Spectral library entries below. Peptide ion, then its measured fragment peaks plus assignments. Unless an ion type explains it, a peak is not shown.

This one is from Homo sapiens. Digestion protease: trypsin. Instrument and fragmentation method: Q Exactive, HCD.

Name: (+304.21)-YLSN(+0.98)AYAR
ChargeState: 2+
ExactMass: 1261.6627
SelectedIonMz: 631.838
mzs: [112.087, 136.076, 157.108, 158.092, 159.076, 175.119, 187.071, 203.066, 207.113, 229.129, 235.108, 246.156, 274.103, 305.214, 306.145, 392.192, 409.218, 440.282, 463.230, 468.278, 480.256, 578.255, 581.361, 595.283, 650.384, 665.288, 668.394, 682.317, 783.419, 795.398, 854.457, 1017.514]
intensities: [4, 23, 1, 9, 3, 33, 3, 1, 8, 13, 8, 4, 1, 6, 2, 7, 3, 5, 4, 12, 100, 5, 5, 14, 1, 2, 3, 2, 10, 2, 7, 1]
annotation: ["immonium R-NH3", "immonium Y", "y1-H2O", "y1-NH3", "internal N(+0.98)A-CO", "y1", "internal N(+0.98)A", "internal SN(+0.98)", "internal AY-CO", "y2-NH3", "internal AY", "y2", "internal SN(+0.98)A", "whole tag", "internal AYA", "y3-NH3", "y3", "a1", "y4-NH3", "b1", "y4", "y5-NH3", "b2", "y5", "b3-H2O", "y6-NH3", "b3", "y6", "b4", "y7", "b5", "b6"]
Confidence: firm, 99%

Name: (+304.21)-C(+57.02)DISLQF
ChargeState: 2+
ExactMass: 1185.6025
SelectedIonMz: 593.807
mzs: [101.071, 120.081, 166.086, 173.128, 183.113, 201.123, 242.150, 276.134, 277.118, 294.145, 305.214, 437.250, 465.245, 580.272, 665.361, 693.356, 752.392, 762.377, 780.388, 865.477, 875.459, 893.469]
intensities: [19, 36, 21, 23, 5, 12, 8, 40, 22, 4, 9, 4, 21, 100, 8, 26, 7, 45, 40, 3, 2, 3]
annotation: ["immonium Q", "immonium F", "y1", "internal IS-CO", "internal IS-H2O", "internal IS", "internal LQ", "y2-H2O", "y2-NH3", "y2", "whole tag", "a1", "b1", "b2", "a3", "b3", "a4", "b4-H2O", "b4", "a5", "b5-H2O", "b5"]
Confidence: firm, 99%

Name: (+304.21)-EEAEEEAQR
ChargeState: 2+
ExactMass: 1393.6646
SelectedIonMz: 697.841
mzs: [101.071, 102.055, 112.087, 158.092, 175.119, 286.151, 305.214, 330.128, 374.214, 434.257, 486.230, 503.258, 563.300, 632.299, 634.336, 763.377, 832.377, 892.419, 961.417, 1021.463]
intensities: [9, 24, 20, 22, 100, 9, 16, 11, 57, 24, 10, 32, 18, 32, 15, 31, 29, 27, 16, 16]
annotation: ["immonium Q", "immonium E", "immonium R-NH3", "y1-NH3", "y1", "y2-NH3", "whole tag", "internal EAE", "y3", "b1", "y4-NH3", "y4", "b2", "y5", "b3", "b4", "y7", "b5", "y8", "b6"]
Confidence: firm, 99%

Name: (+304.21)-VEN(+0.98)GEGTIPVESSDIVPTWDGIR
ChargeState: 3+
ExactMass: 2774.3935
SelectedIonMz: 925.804
mzs: [102.055, 158.092, 159.091, 169.133, 171.113, 175.119, 181.097, 197.128, 199.108, 229.118, 290.098, 305.214, 326.171, 345.224, 376.288, 404.283, 413.203, 419.141, 460.251, 500.213, 533.325, 615.262, 646.331, 648.352, 705.373, 747.378, 827.410, 834.416, 844.431, 891.438, 943.499, 964.490, 974.475, 992.485, 1056.583, 1077.576, 1087.559, 1105.570, 1171.611, 1258.643, 1345.676, 1474.719, 1670.840]
intensities: [17, 7, 8, 63, 7, 35, 6, 45, 9, 6, 6, 11, 36, 100, 9, 44, 11, 7, 7, 8, 34, 31, 6, 43, 17, 7, 9, 21, 92, 16, 30, 11, 48, 40, 19, 11, 17, 35, 9, 8, 12, 8, 15]
annotation: ["immonium E", "y1-NH3", "immonium W", "internal PV-CO", "internal GI", "y1", "internal PT-H2O", "internal PV", "internal PT", "internal VE", "internal SSD", "whole tag", "internal PVE", "y3", "a1", "b1", "internal PVES", "internal ESSD", "y4", "internal PTWD", "b2", "internal PVESSD", "y5", "b3", "b4", "y6", "y7-NH3", "b5", "y7", "b6", "y8", "a7", "b7-H2O", "b7", "y9", "a8", "b8-H2O", "b8", "y10", "y11", "y12", "y13", "y15"]
Confidence: firm, 99%

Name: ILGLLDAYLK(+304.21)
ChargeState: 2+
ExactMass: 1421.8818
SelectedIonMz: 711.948
mzs: [136.076, 143.118, 171.113, 187.071, 199.180, 207.113, 227.175, 229.118, 235.108, 256.202, 284.197, 300.155, 305.214, 342.202, 350.135, 369.286, 397.281, 399.224, 451.320, 564.404, 727.468, 798.505, 913.531, 1026.617]
intensities: [17, 12, 15, 5, 48, 4, 46, 11, 4, 3, 100, 10, 11, 5, 6, 23, 9, 7, 73, 50, 30, 18, 21, 9]
annotation: ["immonium Y", "internal LG-CO", "internal LG", "internal DA", "a2", "internal AY-CO", "b2", "internal LD", "internal AY", "a3", "b3", "internal LDA", "whole tag", "internal LLD", "internal DAY", "a4", "b4", "internal GLLD", "y1", "y2", "y3", "y4", "y5", "y6"]
Confidence: firm, 99%